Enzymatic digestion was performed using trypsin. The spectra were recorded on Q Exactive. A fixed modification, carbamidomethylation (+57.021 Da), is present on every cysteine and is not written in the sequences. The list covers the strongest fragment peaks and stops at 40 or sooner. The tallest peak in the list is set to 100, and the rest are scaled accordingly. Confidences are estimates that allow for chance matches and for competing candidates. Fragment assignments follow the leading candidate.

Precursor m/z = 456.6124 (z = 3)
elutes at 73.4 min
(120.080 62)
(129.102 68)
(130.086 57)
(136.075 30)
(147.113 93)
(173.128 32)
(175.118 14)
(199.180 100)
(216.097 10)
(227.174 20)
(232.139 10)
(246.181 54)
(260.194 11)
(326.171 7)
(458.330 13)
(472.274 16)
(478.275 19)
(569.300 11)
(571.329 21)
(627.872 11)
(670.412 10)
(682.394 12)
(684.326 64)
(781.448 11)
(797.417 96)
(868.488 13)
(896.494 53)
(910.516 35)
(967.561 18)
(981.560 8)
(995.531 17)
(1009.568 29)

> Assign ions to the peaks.
ion	m/z
y1 +K	147.113
y2 +V	246.181
y3++ +V	173.128
y4 +I	458.330
y6 +PD	670.412
y10++	571.329
y11++ +L	627.872
b2 +LL	227.174
y1-H2O	129.102
y1-NH3	130.086
a2	199.180
internal-PDI	326.171

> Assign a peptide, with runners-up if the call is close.
LLDTVRPDIVVK (0.99)

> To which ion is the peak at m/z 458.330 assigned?
mz=458.330; ion=y4; description=the last 4 residues (IVVK), charge 1+

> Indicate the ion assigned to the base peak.
The ion at m/z 199.180 is a2, corresponding to the first 2 residues (LL), charge 1+, minus CO.